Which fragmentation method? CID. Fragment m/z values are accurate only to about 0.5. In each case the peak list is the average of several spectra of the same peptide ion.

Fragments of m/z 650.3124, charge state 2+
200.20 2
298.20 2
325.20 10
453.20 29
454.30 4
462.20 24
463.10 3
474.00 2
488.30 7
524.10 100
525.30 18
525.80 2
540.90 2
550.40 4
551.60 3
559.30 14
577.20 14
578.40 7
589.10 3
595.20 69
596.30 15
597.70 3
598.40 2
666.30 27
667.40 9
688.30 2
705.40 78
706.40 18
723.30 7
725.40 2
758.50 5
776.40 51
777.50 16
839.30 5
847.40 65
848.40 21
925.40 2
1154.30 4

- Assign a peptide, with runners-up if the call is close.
  Q(-17.03)AAAQAAAGDSLDK (high)

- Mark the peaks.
  462.20: y4, 577.20: y5, 705.40: y7, 776.40: y8, 847.40: y9, 488.30: y10++, 325.20: b4, 453.20: b5, 595.20: b7, 666.30: b8, 723.30: b9, 925.40: b11, 688.30: y7-NH3, 550.40: y12-H2O++, 524.10: b6 or y11++, 559.30: y5-H2O or y12++, 454.30: b5 13C, 463.10: y4 13C, 596.30: b7 13C, 667.40: b8 13C, 706.40: y7 13C, 777.50: y8 13C, 848.40: y9 13C

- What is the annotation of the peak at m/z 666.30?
  What appears at m/z 666.30 is b8, namely the first 8 residues (QAAAQAAA), charge 1+.

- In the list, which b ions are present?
  b4, b5, b7, b8, b9 and b11.